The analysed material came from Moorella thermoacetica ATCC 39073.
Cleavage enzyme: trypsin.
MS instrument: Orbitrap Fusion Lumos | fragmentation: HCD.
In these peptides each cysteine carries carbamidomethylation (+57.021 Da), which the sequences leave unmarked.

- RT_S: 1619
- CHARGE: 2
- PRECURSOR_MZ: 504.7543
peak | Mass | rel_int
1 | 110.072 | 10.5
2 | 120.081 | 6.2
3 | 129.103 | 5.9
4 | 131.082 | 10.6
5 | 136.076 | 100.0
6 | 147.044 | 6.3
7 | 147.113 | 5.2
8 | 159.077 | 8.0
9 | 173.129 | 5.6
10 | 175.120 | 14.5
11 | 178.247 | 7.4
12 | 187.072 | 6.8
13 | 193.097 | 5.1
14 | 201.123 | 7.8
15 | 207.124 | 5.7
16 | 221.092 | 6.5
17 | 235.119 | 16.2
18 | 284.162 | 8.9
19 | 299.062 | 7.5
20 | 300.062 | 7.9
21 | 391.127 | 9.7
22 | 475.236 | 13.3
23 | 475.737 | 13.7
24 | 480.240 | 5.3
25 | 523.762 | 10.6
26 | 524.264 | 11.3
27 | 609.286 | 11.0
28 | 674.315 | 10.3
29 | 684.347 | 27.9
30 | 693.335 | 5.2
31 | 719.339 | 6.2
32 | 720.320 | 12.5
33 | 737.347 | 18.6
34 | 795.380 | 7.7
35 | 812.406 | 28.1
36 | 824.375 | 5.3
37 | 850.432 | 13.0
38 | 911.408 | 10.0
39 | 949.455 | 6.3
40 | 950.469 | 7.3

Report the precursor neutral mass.
Computed: 1007.494 Da. Method: (m/z − 1.00728) × 2.

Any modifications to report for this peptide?
No, there is none to report.

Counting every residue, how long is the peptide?
It contains 9 residues.

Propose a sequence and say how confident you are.
SAIQEEGFK
Est. probability: 99%

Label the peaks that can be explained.
147.113 -> y1; 480.240 -> y4; 609.286 -> y5; 737.347 -> y6; 850.432 -> y7; 159.077 -> b2; 129.103 -> y1-H2O; 719.339 -> y6-H2O; 720.320 -> y6-NH3; 131.082 -> a2; 120.081 -> F immonium

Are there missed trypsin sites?
No missed cleavages.

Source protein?
Cold-shock DNA-binding protein family (Moth_0226, Q2RLX8), residues 30 to 38.

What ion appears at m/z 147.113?
The ion y1 gives the peak at m/z 147.113; it corresponds to the last residue (K), charge 1+.

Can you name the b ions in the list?
b2.